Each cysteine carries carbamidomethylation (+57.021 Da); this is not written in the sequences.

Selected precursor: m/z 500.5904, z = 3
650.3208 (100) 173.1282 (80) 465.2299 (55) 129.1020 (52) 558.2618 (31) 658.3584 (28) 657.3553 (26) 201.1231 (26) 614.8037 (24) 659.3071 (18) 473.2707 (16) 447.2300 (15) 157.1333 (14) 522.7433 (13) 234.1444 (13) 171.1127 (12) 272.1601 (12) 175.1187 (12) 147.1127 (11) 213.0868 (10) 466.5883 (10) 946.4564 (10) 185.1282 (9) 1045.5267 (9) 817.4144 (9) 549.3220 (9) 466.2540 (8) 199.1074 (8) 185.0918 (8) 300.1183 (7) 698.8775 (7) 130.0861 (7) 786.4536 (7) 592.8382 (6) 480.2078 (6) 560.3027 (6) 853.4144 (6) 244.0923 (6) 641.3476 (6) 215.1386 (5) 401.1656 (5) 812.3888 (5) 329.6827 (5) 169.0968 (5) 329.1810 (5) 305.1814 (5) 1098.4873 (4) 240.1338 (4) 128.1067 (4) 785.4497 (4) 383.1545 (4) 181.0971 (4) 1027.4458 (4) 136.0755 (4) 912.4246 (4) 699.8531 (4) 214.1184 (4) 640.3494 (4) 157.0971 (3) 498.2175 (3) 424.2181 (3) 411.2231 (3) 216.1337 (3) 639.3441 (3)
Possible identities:
1. TVALADGGRPDNTGR [high]
Modifications: none
Elemental formula: C60H102N22O23
Bonds covered: 9 of 14
Organism: Homo sapiens
Residues whose order the peaks leave open: G7-R9, P10-D11, N12-G14
Annotated peaks:
650.3208 (100)(y13(2+)) 173.1282 (80)(a2) 465.2299 (55)(y9(2+)) 129.1020 (52)(unknown) 558.2618 (31)(y11(2+)) 658.3584 (28)(unknown) 657.3553 (26)(unknown) 201.1231 (26)(b2) 614.8037 (24)(y12(2+)) 659.3071 (18)(y6) 473.2707 (16)(unknown) 447.2300 (15)(y4) 157.1333 (14)(internal AL-CO) 522.7433 (13)(y10(2+)) 234.1444 (13)(unknown) 171.1127 (12)(internal VA) 272.1601 (12)(b3) 175.1187 (12)(y1) 147.1127 (11)(unknown) 213.0868 (10)(internal PD) 466.5883 (10)(unknown) 946.4564 (10)(unknown) 185.1282 (9)(internal AL) 1045.5267 (9)(unknown) 817.4144 (9)(unknown) 549.3220 (9)(unknown) 466.2540 (8)(unknown) 199.1074 (8)(unknown) 185.0918 (8)(internal PD-CO) 300.1183 (7)(unknown) 698.8775 (7)(unknown) 130.0861 (7)(unknown) 786.4536 (7)(unknown) 592.8382 (6)(unknown) 480.2078 (6)(unknown) 560.3027 (6)(unknown) 853.4144 (6)(unknown) 244.0923 (6)(internal ADG) 641.3476 (6)(unknown) 215.1386 (5)(unknown) 401.1656 (5)(unknown) 812.3888 (5)(unknown) 329.6827 (5)(unknown) 169.0968 (5)(unknown) 329.1810 (5)(unknown) 305.1814 (5)(unknown) 1098.4873 (4)(y11-NH3) 240.1338 (4)(unknown) 128.1067 (4)(unknown) 785.4497 (4)(unknown) 383.1545 (4)(unknown) 181.0971 (4)(unknown) 1027.4458 (4)(y10-NH3) 136.0755 (4)(unknown) 912.4246 (4)(y9-NH3) 699.8531 (4)(y14(2+)) 214.1184 (4)(unknown) 640.3494 (4)(unknown) 157.0971 (3)(unknown) 498.2175 (3)(unknown) 424.2181 (3)(unknown) 411.2231 (3)(unknown) 216.1337 (3)(unknown) 639.3441 (3)(unknown)
Further peaks fit a co-eluting peptide: TPDSPTIKPSPAASK [z=3] - 147.1127 y1; 199.1074 b2; 234.1444 y2; 305.1814 y3; 401.1656 b4; 473.2707 y5; 498.2175 b5; 560.3027 y6; 657.3553 y7; 785.4497 y8

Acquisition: The sample was prepared from Homo sapiens. Sample conditions: clinical group: histologically normal; time: fetal; material: liver; extract: basic reversed-phase peptide fractionation; method: basic reversed-phase fractionation, LTQ Orbitrap Elite; fraction: 15. The data were collected using HCD fragmentation.